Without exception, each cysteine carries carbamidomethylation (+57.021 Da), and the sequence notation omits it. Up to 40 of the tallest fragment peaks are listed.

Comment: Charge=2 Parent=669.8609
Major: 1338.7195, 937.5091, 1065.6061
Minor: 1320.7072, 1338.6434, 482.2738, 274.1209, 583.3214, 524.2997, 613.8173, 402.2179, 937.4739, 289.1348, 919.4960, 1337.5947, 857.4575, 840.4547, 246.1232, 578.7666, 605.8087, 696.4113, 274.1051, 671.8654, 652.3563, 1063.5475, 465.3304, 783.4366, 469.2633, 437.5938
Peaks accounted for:
- y4, 482.2738
- y5 +T, 583.3214
- y6 +I, 696.4113
- y7 +S, 783.4366
- y8 +G, 840.4547
- y9 +P, 937.5091
- y9++, 469.2633
- y10 +K, 1065.6061
- b2 +LC, 274.1209
- b3 +K, 402.2179
- b8, 857.4575
- y9-H2O, 919.4960
- y10-H2O++, 524.2997
- b9-NH3, 937.4739
- precursor, 1338.7195
- internal-CK, 289.1348
Likeliest peptide: LCKPGSITPHTK
Estimated probability: 0.99
Could also be: nothing close
Molecular formula: C58H99N17O17S | Calculated monoisotopic mass: 1337.7126 Da | Precursor mass error: -4.0 ppm | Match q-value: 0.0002 | Protein match: Elongation factor Tu (tufA, Q99QM0) | Position in protein: 295-306 | Measured neutral mass: 1337.707 Da | Termini: one end was not made by the enzyme

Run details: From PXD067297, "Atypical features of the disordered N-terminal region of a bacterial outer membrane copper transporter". The sample under study is from Caulobacter vibrioides NA1000. The sample: strain: NA1000; medium: PYE. The digestion used trypsin. Recorded on timsTOF Pro.